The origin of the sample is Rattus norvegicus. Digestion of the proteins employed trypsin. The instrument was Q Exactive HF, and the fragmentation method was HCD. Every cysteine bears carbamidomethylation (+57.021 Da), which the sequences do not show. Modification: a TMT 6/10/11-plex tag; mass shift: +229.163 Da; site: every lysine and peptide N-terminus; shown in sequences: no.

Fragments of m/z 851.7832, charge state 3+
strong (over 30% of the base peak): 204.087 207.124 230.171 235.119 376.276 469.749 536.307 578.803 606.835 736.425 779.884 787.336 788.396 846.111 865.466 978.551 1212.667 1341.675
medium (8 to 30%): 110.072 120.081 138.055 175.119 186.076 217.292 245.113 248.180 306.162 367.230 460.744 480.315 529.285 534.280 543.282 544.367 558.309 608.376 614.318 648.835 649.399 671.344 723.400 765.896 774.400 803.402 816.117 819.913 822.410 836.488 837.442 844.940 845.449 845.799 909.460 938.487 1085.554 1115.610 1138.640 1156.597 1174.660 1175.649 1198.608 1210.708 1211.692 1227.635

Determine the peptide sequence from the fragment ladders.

In neutral form, the 3+ precursor at m/z 851.7832 has a mass of 2552.328 Da.

y series, reading in from the C-terminus, initial value water plus a proton (19.018):
y1 376.276: +357.258 = K(+229.16)
y2 536.307: +160.031 = C(+57.02)
y4 736.425: +200.118 = a gap (could be L/I + S, or T + V, in either order)
y5 865.466: +129.041 = E
y6 978.551: +113.085 = L/I
y7 1115.610: +137.059 = H
y8 1212.667: +97.057 = P
MH+ minus the last y ion: 1340.67 = an unresolved gap

For the b series, read from the N-terminus and start from a proton (1.007):
b1 367.230: +366.223 = H with the terminal +229.16
b2 480.315: +113.085 = L/I
b3 608.376: +128.061 = Q
b4 723.400: +115.024 = D
b5 837.442: +114.042 = N
b6 938.487: +101.045 = T
b7 1085.554: +147.067 = F
b8 1156.597: +71.043 = A
b9 1227.635: +71.038 = A
b10 1341.675: +114.040 = N

The steps fix HLQDNTFAANPHLE[200.118 Da]CK, where a mass stands for residues that they leave open. Read L as L or I.

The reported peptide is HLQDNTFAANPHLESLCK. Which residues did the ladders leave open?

SL accounts for the 200.118 gap (calc. 200.116).
Calculated mass 2552.321 Da; observed 2552.328 Da.

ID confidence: 99%
Marked peaks: y1 (376.276); y2 (536.307); y4 (736.425); y5 (865.466); y6 (978.551); y7 (1115.610); y7++ (558.309); y8 (1212.667); y8++ (606.835); b1 (367.230); b2 (480.315); b3 (608.376); b4 (723.400); b5 (837.442); b6 (938.487); b6++ (469.749); b7 (1085.554); b7++ (543.282); b8 (1156.597); b8++ (578.803); b9 (1227.635); b9++ (614.318); b10 (1341.675); b10++ (671.344); b12++ (788.396); b13++ (844.940); b14++ (909.460); b6-H2O++ (460.744); b7-H2O++ (534.280); b12-NH3++ (779.884); parent-NH3+++ (846.111); internal-PH-CO (207.124); internal-PH (235.119); imm(H) (110.072); imm(F) (120.081); cleaved tag (230.171); b13++ iso1 (845.449)